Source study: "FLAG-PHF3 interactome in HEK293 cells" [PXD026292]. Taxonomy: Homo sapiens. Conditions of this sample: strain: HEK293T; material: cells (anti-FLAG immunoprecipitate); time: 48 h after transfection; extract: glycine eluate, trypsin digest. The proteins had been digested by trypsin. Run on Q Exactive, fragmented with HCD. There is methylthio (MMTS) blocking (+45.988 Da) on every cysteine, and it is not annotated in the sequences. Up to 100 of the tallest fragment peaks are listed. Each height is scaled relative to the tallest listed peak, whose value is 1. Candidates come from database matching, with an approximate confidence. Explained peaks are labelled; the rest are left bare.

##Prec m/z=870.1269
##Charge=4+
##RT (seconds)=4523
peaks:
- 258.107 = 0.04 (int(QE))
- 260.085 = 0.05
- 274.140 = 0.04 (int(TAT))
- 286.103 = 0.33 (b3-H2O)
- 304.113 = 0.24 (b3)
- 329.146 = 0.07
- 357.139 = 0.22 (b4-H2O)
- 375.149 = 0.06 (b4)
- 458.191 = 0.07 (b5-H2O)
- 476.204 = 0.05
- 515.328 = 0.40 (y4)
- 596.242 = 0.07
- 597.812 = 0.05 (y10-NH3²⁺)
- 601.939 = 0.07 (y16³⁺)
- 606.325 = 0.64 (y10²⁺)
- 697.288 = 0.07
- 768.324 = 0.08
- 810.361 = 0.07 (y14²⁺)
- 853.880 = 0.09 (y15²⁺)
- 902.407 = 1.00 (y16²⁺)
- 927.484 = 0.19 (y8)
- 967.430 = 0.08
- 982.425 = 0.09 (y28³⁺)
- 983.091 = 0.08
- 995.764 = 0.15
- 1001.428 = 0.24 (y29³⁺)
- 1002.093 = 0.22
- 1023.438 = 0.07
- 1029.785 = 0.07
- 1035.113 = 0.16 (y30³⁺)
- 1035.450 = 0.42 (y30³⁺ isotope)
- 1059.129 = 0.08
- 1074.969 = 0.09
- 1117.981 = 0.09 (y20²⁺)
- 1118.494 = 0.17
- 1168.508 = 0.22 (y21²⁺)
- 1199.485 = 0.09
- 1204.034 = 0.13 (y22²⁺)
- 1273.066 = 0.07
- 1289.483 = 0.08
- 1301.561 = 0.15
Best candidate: SDTATGGESAGHATSSQEPSGCSDQRPAEDLNIR (confidence 90%)
Precursor error: -0.6 ppm | Intensity explained: 73% | Backbone bonds with an ion: 13 of 33 | Stretches of unproven order: S1-T3, G7-H12, S15-E18, G21-D24, Q25-R26, P27-D30, L31-R34